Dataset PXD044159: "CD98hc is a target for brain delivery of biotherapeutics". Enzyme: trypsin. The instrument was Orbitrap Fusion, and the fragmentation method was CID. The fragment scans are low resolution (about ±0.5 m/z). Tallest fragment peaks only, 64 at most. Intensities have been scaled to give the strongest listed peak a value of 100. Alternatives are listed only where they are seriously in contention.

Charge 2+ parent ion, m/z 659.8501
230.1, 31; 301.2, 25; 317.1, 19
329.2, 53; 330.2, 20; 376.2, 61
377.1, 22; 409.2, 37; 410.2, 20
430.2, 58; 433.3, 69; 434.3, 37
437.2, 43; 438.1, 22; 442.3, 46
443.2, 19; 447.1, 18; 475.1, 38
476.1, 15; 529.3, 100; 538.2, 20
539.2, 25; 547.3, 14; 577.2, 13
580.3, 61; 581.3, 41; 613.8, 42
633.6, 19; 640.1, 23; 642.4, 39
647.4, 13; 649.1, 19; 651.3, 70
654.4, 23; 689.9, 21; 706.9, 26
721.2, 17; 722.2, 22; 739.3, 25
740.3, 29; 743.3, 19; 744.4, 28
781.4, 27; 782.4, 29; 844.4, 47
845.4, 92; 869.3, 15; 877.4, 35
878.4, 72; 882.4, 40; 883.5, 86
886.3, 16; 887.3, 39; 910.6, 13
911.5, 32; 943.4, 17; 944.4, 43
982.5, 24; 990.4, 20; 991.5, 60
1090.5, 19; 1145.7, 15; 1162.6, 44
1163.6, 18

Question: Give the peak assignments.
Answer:
mz,ion
376.2,y1
377.1,y1 iso1
433.3,y2
447.1,a4
475.1,b4
476.1,b4 iso1
580.3,y3
721.2,b6-H2O
739.3,b6
743.3,y4
844.4,y5
886.3,b7
943.4,y6

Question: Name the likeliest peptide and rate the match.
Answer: M[Oxidation]DLVTYFGK[TMT6plex] - 99%

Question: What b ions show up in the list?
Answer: b4, b6 and b7.

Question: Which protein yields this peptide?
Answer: 2',3'-cyclic-nucleotide 3'-phosphodiesterase (CNP, P09543), residues 236 to 244.

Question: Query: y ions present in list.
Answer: y1, y2, y3, y4, y5 and y6.

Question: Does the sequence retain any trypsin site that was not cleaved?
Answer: No, none.